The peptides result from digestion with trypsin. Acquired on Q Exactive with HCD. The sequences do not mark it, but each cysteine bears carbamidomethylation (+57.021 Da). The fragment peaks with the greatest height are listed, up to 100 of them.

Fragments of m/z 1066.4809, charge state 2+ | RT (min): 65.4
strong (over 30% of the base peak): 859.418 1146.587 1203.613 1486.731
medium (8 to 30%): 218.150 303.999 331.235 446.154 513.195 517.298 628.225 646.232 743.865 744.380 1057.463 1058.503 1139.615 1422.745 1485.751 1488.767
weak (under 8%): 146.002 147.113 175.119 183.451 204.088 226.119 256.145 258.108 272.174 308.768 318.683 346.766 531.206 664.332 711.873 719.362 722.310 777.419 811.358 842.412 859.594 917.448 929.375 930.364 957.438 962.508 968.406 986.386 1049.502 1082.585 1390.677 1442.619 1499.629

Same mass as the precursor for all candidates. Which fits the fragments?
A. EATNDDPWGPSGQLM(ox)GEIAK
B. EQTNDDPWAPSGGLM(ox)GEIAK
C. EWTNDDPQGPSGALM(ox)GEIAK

EATNDDPWGPSGQLM(ox)GEIAK, listed as A. Matched b and y ions per candidate: 15 for A, 9 for B and 10 for C.

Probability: 99%
Peak assignments: y1 (147.11), y2 (218.15), y3 (331.24), internal TNDD (446.15), b5-H2O (513.20), y5 (517.30), b5 (531.21), b6-H2O (628.23), b6 (646.23), y6 (664.33), y14-CH4SO^2 (711.87), y14^2 (743.87), y7 (777.42), b8 (929.38), y18-H2O^2 (957.44), y9 (962.51), b9 (986.39), y11-CH4SO (1082.59), y11 (1146.59), y12 (1203.61), y14-CH4SO (1422.75), y14 (1486.73)